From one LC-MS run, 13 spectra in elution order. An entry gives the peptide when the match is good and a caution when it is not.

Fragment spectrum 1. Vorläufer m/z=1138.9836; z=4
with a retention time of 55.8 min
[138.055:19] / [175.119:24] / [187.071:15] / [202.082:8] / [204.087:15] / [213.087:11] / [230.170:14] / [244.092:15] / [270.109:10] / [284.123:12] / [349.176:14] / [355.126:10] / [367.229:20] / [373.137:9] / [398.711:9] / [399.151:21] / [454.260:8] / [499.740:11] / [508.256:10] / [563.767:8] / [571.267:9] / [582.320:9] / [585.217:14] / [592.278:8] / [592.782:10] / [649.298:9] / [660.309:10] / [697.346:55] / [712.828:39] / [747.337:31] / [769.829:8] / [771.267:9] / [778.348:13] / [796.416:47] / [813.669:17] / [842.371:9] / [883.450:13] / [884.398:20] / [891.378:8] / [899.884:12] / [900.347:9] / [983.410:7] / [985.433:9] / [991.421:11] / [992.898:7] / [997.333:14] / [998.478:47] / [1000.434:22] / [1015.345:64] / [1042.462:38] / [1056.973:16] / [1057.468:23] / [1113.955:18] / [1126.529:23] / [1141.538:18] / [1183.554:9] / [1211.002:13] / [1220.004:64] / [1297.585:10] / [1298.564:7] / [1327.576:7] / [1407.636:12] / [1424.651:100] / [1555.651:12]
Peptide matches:
1. [+229.1629]-HSQDVSDQGNEEQDSNIPN[+0.9840]GEGEGEEDPGEVGTHSNNQER via the M+2 peak: 0.90
Modifications: a TMT 6/10/11-plex tag on the N-terminus and deamidation on N19 | Chemical formula: C176[13C]4H273N56[15N]O82 | Calculated mass: 4549.9049 Da | Explained intensity: 87% | Cleavages seen: 25 of 39
Fragment assignments: y13 at 1424.651 | y23²⁺ at 1220.004 | b4 at 697.346 | b5 at 796.416 | b7 at 998.478 | y13²⁺ at 712.828 | y9 at 1042.462 | y6 at 747.337 | y1 at 175.119 | b17²⁺ M+1 at 1057.468 | b8 at 1126.529 | b16²⁺ at 1000.434 | int. PN[+0.9840]GE at 399.151 | y7 at 884.398 | b1 at 367.229 | y10 at 1141.538 | y21²⁺ at 1113.955 | y23³⁺ at 813.669 | b17²⁺ at 1056.973 | int. QD at 244.092 | int. GE at 187.071 | b4²⁺ at 349.176 | int. PN[+0.9840]GEGE at 585.217 | cleaved tag at 230.170 | y23-H2O²⁺ at 1211.002 | b12²⁺ at 778.348 | b6 at 883.450 | b14²⁺ at 899.884 | b27-NH3²⁺ at 1555.651 | int. PGE at 284.123 | y13-NH3 at 1407.636 | b16-H2O²⁺ at 991.421 | int. PN[+0.9840] at 213.087 | b7²⁺ at 499.740 | int. NEE-H2O at 355.126 | y5 at 660.309 | b10 at 1297.585 | b9²⁺ M+1 at 592.782 | int. PN[+0.9840]G at 270.109 | y10²⁺ at 571.267 | b9 at 1183.554 | int. NEE at 373.137 | b13²⁺ at 842.371 | b3 at 582.320 | b10²⁺ at 649.298 | b5²⁺ at 398.711 | y8 at 985.433 | b9²⁺ at 592.278 | b12-NH3²⁺ at 769.829 | b2 at 454.260 | b8²⁺ at 563.767 | int. SN at 202.082 | b14-NH3²⁺ at 891.378 | y18-H2O²⁺ at 983.410 | y12 at 1327.576

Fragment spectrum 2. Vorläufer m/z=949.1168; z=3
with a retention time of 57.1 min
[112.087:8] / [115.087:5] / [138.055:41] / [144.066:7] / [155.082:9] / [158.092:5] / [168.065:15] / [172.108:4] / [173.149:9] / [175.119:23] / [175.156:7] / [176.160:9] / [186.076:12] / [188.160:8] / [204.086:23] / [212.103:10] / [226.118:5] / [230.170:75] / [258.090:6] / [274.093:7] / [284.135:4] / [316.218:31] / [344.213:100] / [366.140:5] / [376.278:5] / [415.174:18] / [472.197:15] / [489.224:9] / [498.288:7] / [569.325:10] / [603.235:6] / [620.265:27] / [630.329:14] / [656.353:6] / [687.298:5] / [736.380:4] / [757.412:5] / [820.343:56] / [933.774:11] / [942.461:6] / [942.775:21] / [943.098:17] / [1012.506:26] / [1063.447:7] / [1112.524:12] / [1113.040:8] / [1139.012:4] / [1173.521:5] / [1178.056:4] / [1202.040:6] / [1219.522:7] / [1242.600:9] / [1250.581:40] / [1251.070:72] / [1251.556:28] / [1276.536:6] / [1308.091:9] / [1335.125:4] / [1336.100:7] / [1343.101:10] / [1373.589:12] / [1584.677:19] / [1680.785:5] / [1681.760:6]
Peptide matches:
1. [+229.1629]-NPGASTTTSGRPNPGGVQDAEMGPC[+57.0215]R via the M+2 peak: 0.99
Modifications: a TMT 6/10/11-plex tag on the N-terminus and carbamidomethylation on C25 | Chemical formula: C111[13C]4H188N37[15N]O42S2 | Calculated mass: 2842.3289 Da | Explained intensity: 64% | Cleavages seen: 15 of 25
Fragment assignments: b1 at 344.213 | cleaved tag at 230.170 | y7 at 820.343 | y25²⁺ at 1250.581 | a1 at 316.218 | y5 at 620.265 | b19²⁺ at 1012.506 | y1 at 175.119 | p-NH3³⁺ at 942.775 | y15 at 1584.677 | y3-NH3 at 415.174 | y4-NH3 at 472.197 | b11²⁺ at 630.329 | b21²⁺ at 1112.524 | y13 at 1373.589 | b4 at 569.325 | int. PN at 212.103 | y4 at 489.224 | int. PG at 155.082 | R-NH3 immonium at 112.087 | b3 at 498.288 | y9 at 1063.447 | y11 at 1219.522 | p-H2O³⁺ at 942.461 | int. PC[+57.0215] at 258.090 | y24²⁺ at 1202.040 | b5 at 656.353 | y12 at 1276.536 | y5-NH3 at 603.235 | int. PGA at 226.118 | y1-NH3 at 158.092 | y23²⁺ at 1173.521 | y13²⁺ at 687.298 | b6 at 757.412 | b22²⁺ at 1178.056 | b25²⁺ at 1335.125

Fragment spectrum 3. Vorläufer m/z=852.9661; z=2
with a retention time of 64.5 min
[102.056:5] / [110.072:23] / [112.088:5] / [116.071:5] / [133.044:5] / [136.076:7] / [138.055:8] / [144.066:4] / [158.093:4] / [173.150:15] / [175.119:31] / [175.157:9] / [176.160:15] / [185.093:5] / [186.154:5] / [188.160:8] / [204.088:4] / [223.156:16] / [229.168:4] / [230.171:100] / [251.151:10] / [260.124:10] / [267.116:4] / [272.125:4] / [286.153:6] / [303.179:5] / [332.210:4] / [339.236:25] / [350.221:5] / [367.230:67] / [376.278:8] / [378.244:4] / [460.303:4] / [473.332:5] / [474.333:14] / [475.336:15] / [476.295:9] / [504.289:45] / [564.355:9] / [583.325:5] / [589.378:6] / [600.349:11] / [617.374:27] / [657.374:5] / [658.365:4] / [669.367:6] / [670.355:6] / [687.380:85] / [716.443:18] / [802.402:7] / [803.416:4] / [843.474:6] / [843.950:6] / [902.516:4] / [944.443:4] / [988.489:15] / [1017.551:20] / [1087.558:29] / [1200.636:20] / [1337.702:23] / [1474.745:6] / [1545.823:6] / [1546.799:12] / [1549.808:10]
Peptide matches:
1. [+229.1629]-HHIVWDSPSLQR via the M+1 peak: 0.99
Modifications: a TMT 6/10/11-plex tag on the N-terminus | Chemical formula: C74[13C]4H119N22[15N]O20 | Calculated mass: 1702.9106 Da | Explained intensity: 74% | Cleavages seen: 9 of 11
Fragment assignments: cleaved tag at 230.171 | y6 at 687.380 | b1 at 367.230 | b2 at 504.289 | y1 at 175.119 | y9 at 1087.558 | b3 at 617.374 | a1 at 339.236 | y11 at 1337.702 | H immonium at 110.072 | b6 at 1017.551 | y10 at 1200.636 | b4 at 716.443 | int. HI-CO at 223.156 | y8 at 988.489 | y5 at 600.349 | int. HI at 251.151 | a2 at 476.295 | y7 at 802.402 | y6-NH3 at 670.355 | y2-NH3 at 286.153 | a3 at 589.378 | p-NH3²⁺ at 843.950 | y6-H2O at 669.367 | y5-NH3 at 583.325 | int. HIV at 350.221 | int. SP at 185.093 | y2 at 303.179 | R-NH3 immonium at 112.088 | b5 at 902.516 | y1-NH3 at 158.093 | int. SPS at 272.125

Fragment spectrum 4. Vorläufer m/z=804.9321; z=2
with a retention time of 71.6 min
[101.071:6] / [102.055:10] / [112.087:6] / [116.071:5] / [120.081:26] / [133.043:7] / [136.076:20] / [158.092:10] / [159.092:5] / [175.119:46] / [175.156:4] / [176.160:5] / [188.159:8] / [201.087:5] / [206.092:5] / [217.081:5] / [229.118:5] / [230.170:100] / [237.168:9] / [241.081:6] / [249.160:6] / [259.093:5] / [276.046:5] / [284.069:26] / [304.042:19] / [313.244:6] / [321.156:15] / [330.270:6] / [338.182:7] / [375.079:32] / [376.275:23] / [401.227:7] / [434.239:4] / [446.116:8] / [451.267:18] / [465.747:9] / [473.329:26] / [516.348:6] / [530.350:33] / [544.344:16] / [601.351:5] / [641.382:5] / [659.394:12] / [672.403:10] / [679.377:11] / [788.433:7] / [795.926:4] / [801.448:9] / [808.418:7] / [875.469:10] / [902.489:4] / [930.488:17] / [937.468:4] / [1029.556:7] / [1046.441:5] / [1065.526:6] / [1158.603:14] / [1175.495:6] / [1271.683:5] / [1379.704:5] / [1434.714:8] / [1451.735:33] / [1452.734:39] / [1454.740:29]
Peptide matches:
1. K[+229.1629]WQEEVELYR: 0.60
2. [+229.1629]-KWQEEVELYR: 0.35
Fragment assignments for the leading candidate: cleaved tag at 230.170 | y1 at 175.119 | Y immonium at 136.076 | y3 at 451.267 | b5 at 930.488 | b2 at 544.344 | y2-NH3 at 321.156 | b7 at 1158.603 | y5 at 679.377 | y1-NH3 at 158.092 | b3 at 672.403 | E immonium at 102.055 | b5²⁺ at 465.747 | b4 at 801.448 | y6 at 808.418 | y2 at 338.182 | b6 at 1029.556 | R-NH3 immonium at 112.087 | a2 at 516.348 | a1 at 330.270 | y8 at 1065.526 | Q immonium at 101.071 | W immonium at 159.092 | b8 at 1271.683 | y7 at 937.468 | y3-NH3 at 434.239 | p-H2O²⁺ at 795.926 | a5 at 902.489

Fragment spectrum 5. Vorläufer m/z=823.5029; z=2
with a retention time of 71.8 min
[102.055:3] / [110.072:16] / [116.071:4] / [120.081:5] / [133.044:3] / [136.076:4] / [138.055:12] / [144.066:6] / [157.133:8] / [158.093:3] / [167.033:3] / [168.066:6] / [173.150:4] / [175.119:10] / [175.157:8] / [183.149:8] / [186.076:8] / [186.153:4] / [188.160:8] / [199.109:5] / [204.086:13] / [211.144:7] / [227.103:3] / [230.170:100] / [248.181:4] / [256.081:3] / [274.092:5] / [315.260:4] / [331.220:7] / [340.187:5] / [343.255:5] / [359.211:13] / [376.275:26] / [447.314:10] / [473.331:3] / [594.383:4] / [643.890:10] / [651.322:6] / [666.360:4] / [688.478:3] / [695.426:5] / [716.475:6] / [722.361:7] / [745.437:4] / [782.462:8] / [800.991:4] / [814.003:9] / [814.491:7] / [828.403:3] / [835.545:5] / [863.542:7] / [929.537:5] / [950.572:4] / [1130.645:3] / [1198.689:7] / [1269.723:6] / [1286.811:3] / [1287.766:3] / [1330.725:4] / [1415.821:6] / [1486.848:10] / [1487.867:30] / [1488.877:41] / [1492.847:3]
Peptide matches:
1. [+229.1629]-EK[+229.1629]FSTFAK[+229.1629] via the M+1 peak: 0.99
Modifications: a TMT 6/10/11-plex tag on the N-terminus, a TMT 6/10/11-plex tag on K2 and a TMT 6/10/11-plex tag on K8 | Chemical formula: C69[13C]12H128N13[15N]3O19 | Calculated mass: 1643.9855 Da | Explained intensity: 46% | Cleavages seen: 7 of 7
Fragment assignments: cleaved tag at 230.170 | y1 at 376.275 | b1 at 359.211 | y7²⁺ at 643.890 | y2 at 447.314 | p-H2O²⁺ at 814.003 | y5 at 782.462 | p-NH3²⁺ at 814.491 | b3 at 863.542 | a1 at 331.220 | b6 at 1198.689 | b2 at 716.475 | b7 at 1269.723 | y6 at 929.537 | a3 at 835.545 | F immonium at 120.081 | y4 at 695.426 | y3 at 594.383 | b4 at 950.572 | y7 at 1286.811 | E immonium at 102.055 | a2 at 688.478

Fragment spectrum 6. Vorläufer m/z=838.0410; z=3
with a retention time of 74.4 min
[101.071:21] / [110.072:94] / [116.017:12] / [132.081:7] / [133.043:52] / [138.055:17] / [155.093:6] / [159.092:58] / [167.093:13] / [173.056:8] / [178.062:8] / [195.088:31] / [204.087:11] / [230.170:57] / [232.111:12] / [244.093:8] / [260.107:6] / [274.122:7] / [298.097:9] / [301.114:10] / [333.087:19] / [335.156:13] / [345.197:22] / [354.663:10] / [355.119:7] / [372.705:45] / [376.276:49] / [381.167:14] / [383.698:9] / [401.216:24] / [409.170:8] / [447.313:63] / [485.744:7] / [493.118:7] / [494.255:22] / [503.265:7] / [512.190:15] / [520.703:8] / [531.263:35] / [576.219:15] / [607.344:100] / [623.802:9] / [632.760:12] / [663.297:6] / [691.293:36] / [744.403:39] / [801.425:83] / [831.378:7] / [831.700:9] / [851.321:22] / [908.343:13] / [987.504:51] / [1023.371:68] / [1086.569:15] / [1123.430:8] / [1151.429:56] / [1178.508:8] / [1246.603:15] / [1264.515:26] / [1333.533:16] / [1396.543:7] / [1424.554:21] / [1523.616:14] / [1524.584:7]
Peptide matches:
1. [+229.1629]-DGEC[+57.0215]C[+57.0215]GDQLC[+57.0215]VWGHC[+57.0215]AK[+229.1629] via the M+2 peak: 0.99
Modifications: a TMT 6/10/11-plex tag on the N-terminus, carbamidomethylation on C4, carbamidomethylation on C5, carbamidomethylation on C10, carbamidomethylation on C15 and a TMT 6/10/11-plex tag on K17 | Chemical formula: C97[13C]8H162N28[15N]2O33S4 | Calculated mass: 2509.1013 Da | Explained intensity: 88% | Cleavages seen: 15 of 16
Fragment assignments: y3 at 607.344 | H immonium at 110.072 | y5 at 801.425 | b7 at 1023.371 | y2 at 447.313 | W immonium at 159.092 | cleaved tag at 230.170 | b8 at 1151.429 | C(cam) immonium at 133.043 | y6 at 987.504 | y1 at 376.276 | y4²⁺ at 372.705 | y4 at 744.403 | b4 at 691.293 | b3 at 531.263 | int. GH at 195.088 | b9 at 1264.515 | y5²⁺ at 401.216 | b5 at 851.321 | y6²⁺ at 494.255 | b1 at 345.197 | b10 at 1424.554 | Q immonium at 101.071 | int. C[+57.0215]GD at 333.087 | y8 at 1246.603 | y7 at 1086.569 | int. WGH at 381.167 | b11 at 1523.616 | int. GH-CO at 167.093 | b6 at 908.343 | int. C[+57.0215]V-CO at 232.111 | int. GDQ at 301.114 | int. HC[+57.0215] at 298.097 | p-NH3³⁺ at 831.700 | y8²⁺ at 623.802 | int. DQ at 244.093 | a8 at 1123.430 | int. GD at 173.056 | y6-NH3²⁺ at 485.744 | p-H2O³⁺ at 831.378 | int. LC[+57.0215] at 274.122 | int. GHC[+57.0215] at 355.119 | a3 at 503.265 | a10 at 1396.543 | int. C[+57.0215]C[+57.0215]GD at 493.118 | int. C[+57.0215]V at 260.107 | a4 at 663.297

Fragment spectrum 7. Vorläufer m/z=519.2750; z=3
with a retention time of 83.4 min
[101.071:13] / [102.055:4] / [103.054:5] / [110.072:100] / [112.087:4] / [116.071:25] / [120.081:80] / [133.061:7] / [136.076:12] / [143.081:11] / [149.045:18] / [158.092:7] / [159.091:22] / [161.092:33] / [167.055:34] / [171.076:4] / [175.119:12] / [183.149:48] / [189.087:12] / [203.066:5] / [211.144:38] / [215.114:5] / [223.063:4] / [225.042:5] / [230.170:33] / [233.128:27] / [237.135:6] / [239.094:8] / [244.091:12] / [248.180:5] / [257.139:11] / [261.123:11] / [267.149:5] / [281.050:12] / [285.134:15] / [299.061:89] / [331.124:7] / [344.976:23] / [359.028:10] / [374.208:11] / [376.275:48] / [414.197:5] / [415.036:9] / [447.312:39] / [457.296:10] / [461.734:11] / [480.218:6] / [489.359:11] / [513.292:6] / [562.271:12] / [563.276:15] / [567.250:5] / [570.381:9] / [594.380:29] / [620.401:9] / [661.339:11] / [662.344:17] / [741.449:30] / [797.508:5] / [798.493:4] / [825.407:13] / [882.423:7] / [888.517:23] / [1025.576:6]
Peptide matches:
1. TSDQVHFFFAK[+229.1629]: 0.99
Modifications: a TMT 6/10/11-plex tag on K11 | Chemical formula: C71[13C]4H107N16[15N]O19 | Calculated mass: 1554.8034 Da | Explained intensity: 41% | Cleavages seen: 7 of 10
Fragment assignments: H immonium at 110.072 | F immonium at 120.081 | y1 at 376.275 | y2 at 447.312 | a2 at 161.092 | cleaved tag at 230.170 | y4 at 741.449 | y3 at 594.380 | y5 at 888.517 | Q immonium at 101.071 | b2 at 189.087 | int. SDQ at 331.124 | y6 at 1025.576 | int. DQVH at 480.218 | y6²⁺ at 513.292 | b2-H2O at 171.076

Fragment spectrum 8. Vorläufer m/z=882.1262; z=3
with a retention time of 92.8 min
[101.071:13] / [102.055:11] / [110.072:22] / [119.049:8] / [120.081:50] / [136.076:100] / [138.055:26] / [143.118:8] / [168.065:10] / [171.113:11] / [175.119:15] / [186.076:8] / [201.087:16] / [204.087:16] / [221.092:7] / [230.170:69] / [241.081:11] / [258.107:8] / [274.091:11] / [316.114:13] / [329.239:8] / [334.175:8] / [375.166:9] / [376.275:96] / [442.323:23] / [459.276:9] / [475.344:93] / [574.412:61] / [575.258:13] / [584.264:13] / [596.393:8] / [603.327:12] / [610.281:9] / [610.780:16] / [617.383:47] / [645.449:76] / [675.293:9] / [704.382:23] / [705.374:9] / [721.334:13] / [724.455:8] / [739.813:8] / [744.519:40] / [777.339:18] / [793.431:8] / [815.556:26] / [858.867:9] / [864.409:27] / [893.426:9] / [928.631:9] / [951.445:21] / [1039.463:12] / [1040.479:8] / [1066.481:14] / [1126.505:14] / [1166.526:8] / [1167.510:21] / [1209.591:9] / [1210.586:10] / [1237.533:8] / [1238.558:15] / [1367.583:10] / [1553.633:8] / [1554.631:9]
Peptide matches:
1. [+229.1629]-TQGSTC[+57.0215]SN[+0.9840]TAEEGYLAVAVVK[+229.1629]: 0.99
Modifications: a TMT 6/10/11-plex tag on the N-terminus, carbamidomethylation on C6, deamidation on N8 and a TMT 6/10/11-plex tag on K21 | Chemical formula: C107[13C]8H188N26[15N]2O40S | Calculated mass: 2643.3467 Da | Explained intensity: 63% | Cleavages seen: 17 of 20
Fragment assignments: Y immonium at 136.076 | y1 at 376.275 | y2 at 475.344 | y4 at 645.449 | cleaved tag at 230.170 | y3 at 574.412 | y5 at 744.519 | b6 at 864.409 | y6 at 815.556 | b5 at 704.382 | b7 at 951.445 | b9 at 1167.510 | int. AE at 201.087 | b10 at 1238.558 | b8 at 1066.481 | Q immonium at 101.071 | int. EEG at 316.114 | b4 at 603.327 | E immonium at 102.055 | int. AV at 171.113 | b11 at 1367.583 | b13 M+1 at 1554.631 | y7 at 928.631 | b2 at 459.276 | b13 at 1553.633 | int. GYL at 334.175 | int. AV-CO at 143.118 | int. GY at 221.092

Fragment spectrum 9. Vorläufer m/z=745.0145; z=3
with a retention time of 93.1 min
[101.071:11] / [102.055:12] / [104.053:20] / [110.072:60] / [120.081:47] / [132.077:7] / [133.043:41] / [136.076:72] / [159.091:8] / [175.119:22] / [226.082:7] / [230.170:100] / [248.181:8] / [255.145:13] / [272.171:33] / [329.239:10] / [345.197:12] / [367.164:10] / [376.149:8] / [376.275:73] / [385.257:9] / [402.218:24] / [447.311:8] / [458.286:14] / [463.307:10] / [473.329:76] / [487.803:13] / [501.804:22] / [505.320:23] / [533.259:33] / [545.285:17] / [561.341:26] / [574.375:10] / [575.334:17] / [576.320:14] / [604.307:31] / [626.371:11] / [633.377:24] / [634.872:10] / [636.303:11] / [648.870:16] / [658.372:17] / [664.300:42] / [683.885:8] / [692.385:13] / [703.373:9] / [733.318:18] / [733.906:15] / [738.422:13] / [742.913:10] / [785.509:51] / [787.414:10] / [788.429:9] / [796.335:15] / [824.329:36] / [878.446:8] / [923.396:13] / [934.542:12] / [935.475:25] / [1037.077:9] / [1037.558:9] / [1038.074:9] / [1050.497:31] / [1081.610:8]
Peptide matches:
1. [+229.1629]-GDMM[+15.9949]C[+57.0215]VNQN[+0.9840]GGYLC[+57.0215]IPR via the M+2 peak: 0.55
2. [+229.1629]-GDMM[+15.9949]C[+57.0215]VNQNGGYLC[+57.0215]IPR via the M+3 peak: 0.35
Fragment assignments for the leading candidate: cleaved tag at 230.170 | Y immonium at 136.076 | C(cam) immonium at 133.043 | y2 at 272.171 | b3 at 533.259 | y9 at 1050.497 | y8 at 935.475 | b2 at 402.218 | y1 at 175.119 | M immonium at 104.053 | y5 at 658.372 | y4 at 545.285 | y2-NH3 at 255.145 | Q immonium at 101.071 | y3 at 385.257 | y7 at 878.446

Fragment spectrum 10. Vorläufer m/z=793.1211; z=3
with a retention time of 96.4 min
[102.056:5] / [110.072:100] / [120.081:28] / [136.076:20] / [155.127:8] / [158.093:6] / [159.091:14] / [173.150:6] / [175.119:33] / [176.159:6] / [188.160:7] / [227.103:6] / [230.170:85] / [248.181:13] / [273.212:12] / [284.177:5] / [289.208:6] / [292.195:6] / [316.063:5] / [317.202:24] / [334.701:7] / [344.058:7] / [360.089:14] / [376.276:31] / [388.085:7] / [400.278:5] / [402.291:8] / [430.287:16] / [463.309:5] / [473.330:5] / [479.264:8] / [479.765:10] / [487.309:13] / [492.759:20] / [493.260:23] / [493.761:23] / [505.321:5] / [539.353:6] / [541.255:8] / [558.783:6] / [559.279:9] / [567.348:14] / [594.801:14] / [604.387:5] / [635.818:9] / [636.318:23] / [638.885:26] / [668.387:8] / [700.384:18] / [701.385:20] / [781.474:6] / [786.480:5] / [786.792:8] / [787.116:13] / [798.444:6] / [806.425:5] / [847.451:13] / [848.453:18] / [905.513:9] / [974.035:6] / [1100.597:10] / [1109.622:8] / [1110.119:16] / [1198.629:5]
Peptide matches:
1. [+229.1629]-SLHTLFGDK[+229.1629]LC[+57.0215]TVASLR via the M+1 peak: 0.99
Modifications: a TMT 6/10/11-plex tag on the N-terminus, a TMT 6/10/11-plex tag on K9 and carbamidomethylation on C11 | Chemical formula: C100[13C]8H180N26[15N]2O29S | Calculated mass: 2375.3401 Da | Explained intensity: 48% | Cleavages seen: 8 of 16
Fragment assignments: H immonium at 110.072 | cleaved tag at 230.170 | y1 at 175.119 | F immonium at 120.081 | y9²⁺ at 638.885 | b1 at 317.202 | b2 at 430.287 | b3 at 567.348 | p-NH3³⁺ at 787.116 | b8 at 1100.597 | y14²⁺ at 905.513 | a2 at 402.291 | p-H2O³⁺ at 786.792 | b4 at 668.387 | b4²⁺ at 334.701 | a1 at 289.208 | y15²⁺ at 974.035 | b5 at 781.474 | a3 at 539.353 | y1-NH3 at 158.093 | y12²⁺ at 798.444 | b3²⁺ at 284.177 | y7 at 806.425

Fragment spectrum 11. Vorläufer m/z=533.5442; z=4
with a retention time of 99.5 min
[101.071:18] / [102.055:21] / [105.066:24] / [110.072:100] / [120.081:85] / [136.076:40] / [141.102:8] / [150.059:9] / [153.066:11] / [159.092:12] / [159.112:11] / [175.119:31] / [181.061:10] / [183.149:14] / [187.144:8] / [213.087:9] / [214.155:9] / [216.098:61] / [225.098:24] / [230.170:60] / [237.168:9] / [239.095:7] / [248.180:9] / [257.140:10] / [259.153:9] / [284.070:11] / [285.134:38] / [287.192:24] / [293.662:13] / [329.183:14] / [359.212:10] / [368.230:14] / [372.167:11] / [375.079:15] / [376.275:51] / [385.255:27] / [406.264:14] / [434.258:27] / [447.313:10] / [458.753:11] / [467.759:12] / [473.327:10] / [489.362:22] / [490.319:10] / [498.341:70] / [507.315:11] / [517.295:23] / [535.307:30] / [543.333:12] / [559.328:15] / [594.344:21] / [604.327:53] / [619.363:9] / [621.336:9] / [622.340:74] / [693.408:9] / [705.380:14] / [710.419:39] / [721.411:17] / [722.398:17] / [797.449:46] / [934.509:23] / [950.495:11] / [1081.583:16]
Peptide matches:
1. [+229.1629]-GFTSVSQIFHSPDLPIR via the M+1 peak: 0.99
Modifications: a TMT 6/10/11-plex tag on the N-terminus | Chemical formula: C95[13C]4H153N24[15N]O27 | Calculated mass: 2129.1472 Da | Explained intensity: 70% | Cleavages seen: 12 of 16
Fragment assignments: H immonium at 110.072 | F immonium at 120.081 | b4 at 622.340 | y4 at 498.341 | int. SQ at 216.098 | cleaved tag at 230.170 | b4-H2O at 604.327 | y7 at 797.449 | y6 at 710.419 | int. FH at 285.134 | y1 at 175.119 | b3 at 535.307 | b2 at 434.258 | y3 at 385.255 | int. HS at 225.098 | b1 at 287.192 | b3-H2O at 517.295 | y8 at 934.509 | a4 at 594.344 | Q immonium at 101.071 | b5 at 721.411 | y9 at 1081.583 | int. SQI at 329.183 | a2 at 406.264 | y3-NH3 at 368.230 | y12²⁺ at 705.380 | y8²⁺ at 467.759 | y8-H2O²⁺ at 458.753 | int. FHS at 372.167 | a3 at 507.315 | int. FH-CO at 257.140 | int. PD at 213.087

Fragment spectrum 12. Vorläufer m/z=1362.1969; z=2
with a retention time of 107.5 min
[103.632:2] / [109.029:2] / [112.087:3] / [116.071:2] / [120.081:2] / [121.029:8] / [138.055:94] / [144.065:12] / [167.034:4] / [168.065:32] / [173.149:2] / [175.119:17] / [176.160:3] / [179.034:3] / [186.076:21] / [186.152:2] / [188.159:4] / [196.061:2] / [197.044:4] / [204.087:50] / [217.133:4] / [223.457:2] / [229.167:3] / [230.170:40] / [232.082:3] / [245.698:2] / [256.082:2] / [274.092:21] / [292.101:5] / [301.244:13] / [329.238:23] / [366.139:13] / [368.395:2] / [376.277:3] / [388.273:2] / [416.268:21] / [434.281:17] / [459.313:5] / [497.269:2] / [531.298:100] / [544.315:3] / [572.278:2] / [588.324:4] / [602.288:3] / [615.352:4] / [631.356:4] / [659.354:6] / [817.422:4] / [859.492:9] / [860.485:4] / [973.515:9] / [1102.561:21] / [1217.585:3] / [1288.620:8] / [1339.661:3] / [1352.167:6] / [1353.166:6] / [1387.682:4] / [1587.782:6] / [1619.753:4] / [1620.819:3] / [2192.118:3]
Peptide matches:
1. [+229.1629]-VSN[+0.9840]GAGTMSVSLVADENPFAQGALR via the M+2 peak: 0.90
Modifications: a TMT 6/10/11-plex tag on the N-terminus and deamidation on N3 | Chemical formula: C113[13C]4H190N31[15N]O40S | Calculated mass: 2720.3642 Da | Explained intensity: 47% | Cleavages seen: 16 of 24
Fragment assignments: b3 at 531.298 | cleaved tag at 230.170 | b1 at 329.238 | b2 at 416.268 | y10 at 1102.561 | y1 at 175.119 | a1 at 301.244 | y9 at 973.515 | y8 at 859.492 | y12 at 1288.620 | y15 at 1587.782 | b5 at 659.354 | p-H2O²⁺ at 1352.167 | b7 at 817.422 | b4 at 588.324 | a5 at 631.356 | y6 at 615.352 | y13 at 1387.682 | y11 at 1217.585 | y5 at 544.315 | R-NH3 immonium at 112.087 | a2 at 388.273 | int. PFAQGA at 572.278 | F immonium at 120.081

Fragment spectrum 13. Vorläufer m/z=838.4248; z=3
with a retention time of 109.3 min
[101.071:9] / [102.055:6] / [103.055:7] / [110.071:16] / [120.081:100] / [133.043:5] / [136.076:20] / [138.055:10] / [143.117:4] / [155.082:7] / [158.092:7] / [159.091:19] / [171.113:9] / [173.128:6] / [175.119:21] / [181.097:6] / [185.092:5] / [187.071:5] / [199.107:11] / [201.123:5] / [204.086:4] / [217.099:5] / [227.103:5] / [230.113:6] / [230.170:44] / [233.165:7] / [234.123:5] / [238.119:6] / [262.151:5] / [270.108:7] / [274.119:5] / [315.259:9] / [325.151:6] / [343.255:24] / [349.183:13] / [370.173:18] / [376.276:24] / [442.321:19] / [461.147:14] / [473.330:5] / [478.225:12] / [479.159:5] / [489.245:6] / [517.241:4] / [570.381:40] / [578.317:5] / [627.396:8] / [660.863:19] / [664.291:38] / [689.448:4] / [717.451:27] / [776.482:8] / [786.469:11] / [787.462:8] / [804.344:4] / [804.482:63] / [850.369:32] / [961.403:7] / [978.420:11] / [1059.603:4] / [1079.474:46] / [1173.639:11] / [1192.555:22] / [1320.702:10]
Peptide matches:
1. [+229.1629]-IVQFSPTGNFITQWGEESSR via the M+1 peak: 0.99
Modifications: a TMT 6/10/11-plex tag on the N-terminus | Chemical formula: C110[13C]4H171N28[15N]O35 | Calculated mass: 2511.2597 Da | Explained intensity: 76% | Cleavages seen: 16 of 19
Fragment assignments: F immonium at 120.081 | b5 at 804.482 | y9 at 1079.474 | cleaved tag at 230.170 | b3 at 570.381 | y6 at 664.291 | y7 at 850.369 | b4 at 717.451 | b1 at 343.255 | y10 at 1192.555 | y1 at 175.119 | W immonium at 159.091 | b2 at 442.321 | int. PTGN at 370.173 | y3 at 349.183 | y4 at 478.225 | b5-H2O at 786.469 | b9 at 1173.639 | int. PT at 199.107 | y8 at 978.420 | b10 at 1320.702 | a1 at 315.259 | int. PT-CO at 171.113 | Q immonium at 101.071 | a5 at 776.482 | b5-NH3 at 787.462 | y8-NH3 at 961.403 | y1-NH3 at 158.092 | int. TQ at 230.113 | E immonium at 102.055 | int. PT-H2O at 181.097 | y2 at 262.151 | int. GE at 187.071 | int. SP at 185.092 | b8 at 1059.603 | int. PTGNF at 517.241

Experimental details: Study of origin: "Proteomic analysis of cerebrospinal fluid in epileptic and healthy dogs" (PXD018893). Source species: Canis lupus familiaris. Cerebrospinal fluid proteomes of healthy dogs, dogs with idiopathic epilepsy with or without antiepileptic medication, and dogs with seizures due to structural brain abnormalities were compared. Individual samples were TMT-labelled and multiplexed with a pooled internal standard. Experimental condition: material: cerebrospinal fluid. The digestion used trypsin. The mass spectrometer was Q Exactive Plus.